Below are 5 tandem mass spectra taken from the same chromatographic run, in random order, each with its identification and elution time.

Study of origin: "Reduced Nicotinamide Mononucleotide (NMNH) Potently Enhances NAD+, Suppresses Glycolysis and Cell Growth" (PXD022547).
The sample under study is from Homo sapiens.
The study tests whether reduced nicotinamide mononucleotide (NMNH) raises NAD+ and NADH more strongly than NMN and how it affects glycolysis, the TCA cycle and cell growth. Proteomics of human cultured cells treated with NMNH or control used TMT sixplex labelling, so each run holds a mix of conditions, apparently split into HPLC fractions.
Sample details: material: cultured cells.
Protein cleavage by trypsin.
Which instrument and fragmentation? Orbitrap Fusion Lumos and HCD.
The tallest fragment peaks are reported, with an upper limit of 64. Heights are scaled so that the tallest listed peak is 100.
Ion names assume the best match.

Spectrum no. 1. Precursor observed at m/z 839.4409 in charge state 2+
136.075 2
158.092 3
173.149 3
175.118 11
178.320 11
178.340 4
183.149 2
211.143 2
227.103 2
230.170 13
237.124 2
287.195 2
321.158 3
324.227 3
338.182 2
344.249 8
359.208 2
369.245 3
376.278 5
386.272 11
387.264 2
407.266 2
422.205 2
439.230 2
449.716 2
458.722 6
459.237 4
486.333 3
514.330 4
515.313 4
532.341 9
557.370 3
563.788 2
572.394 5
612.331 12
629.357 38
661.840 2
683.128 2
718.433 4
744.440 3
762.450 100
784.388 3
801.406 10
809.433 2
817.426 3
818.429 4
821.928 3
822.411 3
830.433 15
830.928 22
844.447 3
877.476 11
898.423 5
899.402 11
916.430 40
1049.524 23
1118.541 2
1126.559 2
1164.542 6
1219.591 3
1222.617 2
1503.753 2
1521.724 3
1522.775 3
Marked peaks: 175.118 = y1 +R, 338.182 = y2 +Y, 439.230 = y3 +T, 762.450 = y6 +PLL, 877.476 = y7 +D, 1049.524 = y9 +GD, 1164.542 = y10 +N(+0.98), 386.272 = b1 +(+229.16)-R, 514.330 = b2 +Q, 629.357 = b3 +N(+0.98), 801.406 = b5 +GD, 916.430 = b6 +D, 458.722 = b6++, 1126.559 = b8 +PL, 563.788 = b8++, 1503.753 = b11 +LTY, 158.092 = y1-NH3, 321.158 = y2-NH3, 422.205 = y3-NH3, 744.440 = y6-H2O, 612.331 = b3-NH3, 898.423 = b6-H2O, 899.402 = b6-NH3, 449.716 = b6-H2O++, 1222.617 = b9-NH3, 486.333 = a2, 830.433 = parent-H2O++, 830.928 = parent-NH3++, 183.149 = internal-PL-CO, 211.143 = internal-PL, 324.227 = internal-PLL, 136.075 = imm(Y), 230.170 = whole tag
Top hit: (+229.16)-RQN(+0.98)GDDPLLTYR (0.99)
tR = 40.2 min

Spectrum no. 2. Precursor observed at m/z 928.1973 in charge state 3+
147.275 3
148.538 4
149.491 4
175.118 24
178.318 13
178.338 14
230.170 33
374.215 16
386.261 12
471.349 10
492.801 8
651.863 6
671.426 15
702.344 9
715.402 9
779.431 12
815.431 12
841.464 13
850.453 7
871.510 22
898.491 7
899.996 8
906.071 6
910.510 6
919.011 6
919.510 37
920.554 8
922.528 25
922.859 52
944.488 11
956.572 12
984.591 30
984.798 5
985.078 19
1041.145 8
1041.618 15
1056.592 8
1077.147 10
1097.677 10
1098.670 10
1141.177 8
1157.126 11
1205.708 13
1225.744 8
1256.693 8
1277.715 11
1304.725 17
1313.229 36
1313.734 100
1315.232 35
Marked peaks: 175.118 = y1 +R, 374.215 = y3 +QA, 702.344 = y6 +AQE, 815.431 = y7 +L, 944.488 = y8 +E, 715.402 = y10++ +QK(+229.16), 779.431 = y11++ +Q, 899.996 = y13++ +LQ, 1056.592 = y16++ +AEL, 471.349 = b2 +LK(+229.16), 671.426 = b4 +AE, 871.510 = b6 +AE, 984.591 = b7 +L, 492.801 = b7++, 1097.677 = b8 +L, 1225.744 = b9 +Q, 1304.725 = b19++, 922.528 = parent-NH3+++, 230.170 = whole tag, 922.859 = parent-NH3+++ isotope
Top hit: LK(+229.16)AEAELLQQQK(+229.16)ELAQEQAR (0.99)
tR = 50.4 min

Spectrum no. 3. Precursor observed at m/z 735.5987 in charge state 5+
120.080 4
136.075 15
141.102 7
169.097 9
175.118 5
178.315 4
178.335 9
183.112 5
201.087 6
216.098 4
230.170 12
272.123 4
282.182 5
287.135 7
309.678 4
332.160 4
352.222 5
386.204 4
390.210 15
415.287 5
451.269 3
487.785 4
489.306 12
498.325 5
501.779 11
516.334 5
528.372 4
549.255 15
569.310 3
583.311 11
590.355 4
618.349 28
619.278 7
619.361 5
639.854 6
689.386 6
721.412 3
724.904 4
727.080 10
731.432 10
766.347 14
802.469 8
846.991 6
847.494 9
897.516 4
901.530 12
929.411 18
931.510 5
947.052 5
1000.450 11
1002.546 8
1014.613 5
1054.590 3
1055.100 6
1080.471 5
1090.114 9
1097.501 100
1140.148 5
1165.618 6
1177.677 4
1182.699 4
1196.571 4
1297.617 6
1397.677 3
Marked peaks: 175.118 = y1 +R, 390.210 = y3 +SQ, 619.278 = y5 +ND, 766.347 = y6 +F, 929.411 = y7 +Y, 1000.450 = y8 +A, 1097.501 = y9 +P, 549.255 = y9++, 1196.571 = y10 +V, 1297.617 = y11 +T, 489.306 = b2 +MK(+229.16), 618.349 = b3 +E, 309.678 = b3++, 731.432 = b4 +I, 802.469 = b5 +A, 931.510 = b6 +E, 1002.546 = b7 +A, 501.779 = b7++, 1165.618 = b8 +Y, 583.311 = b8++, 639.854 = b9++ +L, 846.991 = b11++ +GK(+229.16), 897.516 = b12++ +T, 947.052 = b13++ +V, 1054.590 = b15++ +TN, 1090.114 = b16++ +A, 727.080 = b16+++, 1080.471 = y9-NH3, 590.355 = a3, 141.102 = internal-PA-CO, 169.097 = internal-PA, 201.087 = internal-AE, 216.098 = internal-TN, 272.123 = internal-AEA, 287.135 = internal-TNA, 332.160 = internal-PAY, 386.204 = internal-VTNA, 415.287 = internal-GK(+229.16), 498.325 = internal-GK(+229.16)T-H2O, 516.334 = internal-GK(+229.16)T, 528.372 = internal-LGK(+229.16), 120.080 = imm(F), 136.075 = imm(Y), 230.170 = whole tag, 847.494 = b11++ isotope, 1055.100 = b15++ isotope
Top hit: MK(+229.16)EIAEAYLGK(+229.16)TVTNAVVTVPAYFNDSQR (0.99)
tR = 83.6 min

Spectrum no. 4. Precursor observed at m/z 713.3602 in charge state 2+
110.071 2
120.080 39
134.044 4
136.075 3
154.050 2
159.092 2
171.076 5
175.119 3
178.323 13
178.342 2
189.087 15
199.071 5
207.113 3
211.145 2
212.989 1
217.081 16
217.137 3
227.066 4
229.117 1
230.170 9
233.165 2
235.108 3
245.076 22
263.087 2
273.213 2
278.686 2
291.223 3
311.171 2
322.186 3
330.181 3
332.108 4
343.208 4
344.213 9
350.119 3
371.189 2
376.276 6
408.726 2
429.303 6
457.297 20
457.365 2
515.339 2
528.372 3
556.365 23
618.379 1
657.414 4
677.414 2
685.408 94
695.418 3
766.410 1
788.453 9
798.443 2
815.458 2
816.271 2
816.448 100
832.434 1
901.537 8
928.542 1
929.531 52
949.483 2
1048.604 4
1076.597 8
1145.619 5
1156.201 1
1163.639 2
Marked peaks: 134.044 = y1 +D, 263.087 = y2 +E, 350.119 = y3 +S, 344.213 = b1 +(+229.16)-N, 457.297 = b2 +L, 556.365 = b3 +V, 685.408 = b4 +E, 816.448 = b5 +M, 929.531 = b6 +L, 1076.597 = b7 +F, 1163.639 = b8 +S, 245.076 = y2-H2O, 332.108 = y3-H2O, 798.443 = b5-H2O, 1145.619 = b8-H2O, 429.303 = a2, 528.372 = a3, 657.414 = a4, 788.453 = a5, 901.537 = a6, 1048.604 = a7, 189.087 = internal-SE-CO, 199.071 = internal-SE-H2O, 207.113 = internal-FS-CO, 217.081 = internal-SE, 229.117 = internal-VE, 235.108 = internal-FS, 120.080 = imm(F), 230.170 = whole tag
Top hit: (+229.16)-NLVEMLFSED (0.99)
tR = 106.9 min

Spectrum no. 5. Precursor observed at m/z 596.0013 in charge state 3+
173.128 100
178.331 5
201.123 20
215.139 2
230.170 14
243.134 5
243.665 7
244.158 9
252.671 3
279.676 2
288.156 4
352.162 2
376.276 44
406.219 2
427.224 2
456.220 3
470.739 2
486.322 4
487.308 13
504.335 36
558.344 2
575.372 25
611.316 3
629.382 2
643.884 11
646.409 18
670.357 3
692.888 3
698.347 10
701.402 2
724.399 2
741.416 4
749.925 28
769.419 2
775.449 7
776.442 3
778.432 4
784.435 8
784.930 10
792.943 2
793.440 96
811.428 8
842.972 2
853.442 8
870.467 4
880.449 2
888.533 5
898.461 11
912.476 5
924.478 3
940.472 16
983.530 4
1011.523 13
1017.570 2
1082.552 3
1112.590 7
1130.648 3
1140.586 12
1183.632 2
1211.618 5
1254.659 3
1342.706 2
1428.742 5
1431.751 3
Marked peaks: 376.276 = y1 +K(+229.16), 504.335 = y2 +Q, 252.671 = y2++, 575.372 = y3 +A, 646.409 = y4 +A, 775.449 = y5 +E, 888.533 = y6 +L, 1017.570 = y7 +E, 1130.648 = y8 +L, 643.884 = y9++ +R, 701.402 = y10++ +D, 749.925 = y11++ +P, 793.440 = y12++ +S, 842.972 = y13++ +V, 201.123 = b2 +TV, 288.156 = b3 +S, 769.419 = b7, 898.461 = b8 +E, 1140.586 = b10 +LE, 1211.618 = b11 +A, 486.322 = y2-H2O, 487.308 = y2-NH3, 244.158 = y2-NH3++, 558.344 = y3-NH3, 279.676 = y3-NH3++, 629.382 = y4-NH3, 692.888 = y10-NH3++, 741.416 = y11-NH3++, 784.435 = y12-H2O++, 784.930 = y12-NH3++, 880.449 = b8-H2O, 173.128 = a2, 870.467 = a8, 1112.590 = a10, 1183.632 = a11, 215.139 = internal-LE-CO, 243.134 = internal-LE, 456.220 = internal-SPDR, 611.316 = internal-PDRLE, 724.399 = internal-PDRLEL, 230.170 = whole tag
Top hit: TVSPDRLELEAAQK(+229.16) (0.99)
tR = 41.0 min